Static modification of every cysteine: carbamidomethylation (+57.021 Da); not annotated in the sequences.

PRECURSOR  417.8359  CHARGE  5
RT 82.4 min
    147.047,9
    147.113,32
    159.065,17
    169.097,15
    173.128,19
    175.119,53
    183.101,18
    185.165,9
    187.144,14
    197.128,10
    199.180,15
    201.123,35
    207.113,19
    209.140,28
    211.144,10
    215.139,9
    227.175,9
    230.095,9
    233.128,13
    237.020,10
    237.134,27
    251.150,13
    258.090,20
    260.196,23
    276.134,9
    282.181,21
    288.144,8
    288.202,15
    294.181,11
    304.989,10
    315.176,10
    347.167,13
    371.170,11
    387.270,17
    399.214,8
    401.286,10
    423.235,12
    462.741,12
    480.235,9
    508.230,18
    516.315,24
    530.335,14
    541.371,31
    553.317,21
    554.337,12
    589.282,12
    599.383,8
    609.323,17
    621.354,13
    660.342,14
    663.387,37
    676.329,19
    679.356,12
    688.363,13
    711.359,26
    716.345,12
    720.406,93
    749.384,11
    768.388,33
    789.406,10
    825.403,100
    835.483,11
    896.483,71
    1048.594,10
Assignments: 147.113 [y1]; 260.196 [y2]; 187.144 [y3++]; 541.371 [y5]; 1048.594 [y9]; 237.134 [b2]; 711.359 [b6]; 768.388 [b7]; 825.403 [b8]; 462.741 [b9++]; 609.323 [b17+++]; 209.140 [a2]; 282.181 [internal-PAL]; 508.230 [internal-PCIH]
Putative peptide: HVHISHGGVLPCIHPALLK (prob. 99%)
Molecular formula: C95H153N29O22S | Theoretical neutral mass: 2084.1466 Da | Intensity explained: 31% | Bonds covered: 10 of 18 | From protein: Histone H2A (G4VN61) | Species: Schistosoma mansoni | Stretches of unproven order: H1-V2, H3-H6, P11-H14, P15-A16

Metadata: The origin of the sample is Schistosoma mansoni. Experimental condition: material: male posterior third (back end); time: adult, 45 days after mouse infection; sex: male. Digested with trypsin.